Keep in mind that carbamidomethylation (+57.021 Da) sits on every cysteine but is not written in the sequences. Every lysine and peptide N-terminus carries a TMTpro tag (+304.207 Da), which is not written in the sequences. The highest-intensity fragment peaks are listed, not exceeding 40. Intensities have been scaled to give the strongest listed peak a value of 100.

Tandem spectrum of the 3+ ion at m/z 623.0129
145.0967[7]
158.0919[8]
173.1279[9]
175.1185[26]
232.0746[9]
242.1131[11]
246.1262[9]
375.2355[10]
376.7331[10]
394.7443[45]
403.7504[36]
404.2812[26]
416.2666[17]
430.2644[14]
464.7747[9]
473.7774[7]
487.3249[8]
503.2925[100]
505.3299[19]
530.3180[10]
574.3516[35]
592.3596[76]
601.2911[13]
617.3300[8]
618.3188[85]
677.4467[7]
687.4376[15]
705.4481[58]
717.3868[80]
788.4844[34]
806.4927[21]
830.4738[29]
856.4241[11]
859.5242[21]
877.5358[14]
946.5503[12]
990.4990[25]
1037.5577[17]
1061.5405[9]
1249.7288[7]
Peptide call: VTSLTACLVDQSLR
Estimated confidence: 0.99
Modified residues: only the fixed ones
Calculated mass: 1866.0205 Da
Precursor mass error: -2.0 ppm
Intensity explained: 79%
Protein match: Thy-1 membrane glycoprotein (THY1, P04216)
Taxon: Homo sapiens
Fragment ions:
145.0967[7] (?)
158.0919[8] (y1-NH3)
173.1279[9] (?)
175.1185[26] (y1)
232.0746[9] (AC internal)
242.1131[11] (?)
246.1262[9] (?)
375.2355[10] (y3)
376.7331[10] (?)
394.7443[45] (?)
403.7504[36] (?)
404.2812[26] (b1)
416.2666[17] (?)
430.2644[14] (?)
464.7747[9] (?)
473.7774[7] (?)
487.3249[8] (b2-H2O)
503.2925[100] (y4)
505.3299[19] (b2)
530.3180[10] (?)
574.3516[35] (b3-H2O)
592.3596[76] (b3)
601.2911[13] (y5-NH3)
617.3300[8] (prec-NH3^3)
618.3188[85] (y5)
677.4467[7] (a4)
687.4376[15] (b4-H2O)
705.4481[58] (b4)
717.3868[80] (y6)
788.4844[34] (b5-H2O)
806.4927[21] (b5)
830.4738[29] (y7)
856.4241[11] (?)
859.5242[21] (b6-H2O)
877.5358[14] (b6)
946.5503[12] (?)
990.4990[25] (y8)
1037.5577[17] (b7)
1061.5405[9] (y9)
1249.7288[7] (b9)

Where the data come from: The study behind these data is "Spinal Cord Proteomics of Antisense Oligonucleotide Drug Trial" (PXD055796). Taxon: Homo sapiens. The sample: run type: fraction series; material: spinal cord tissue; extract: high-pH reversed-phase peptide fraction; fraction: 06. Digestion was done with trypsin. Fragmentation: HCD; instrument: Orbitrap Astral.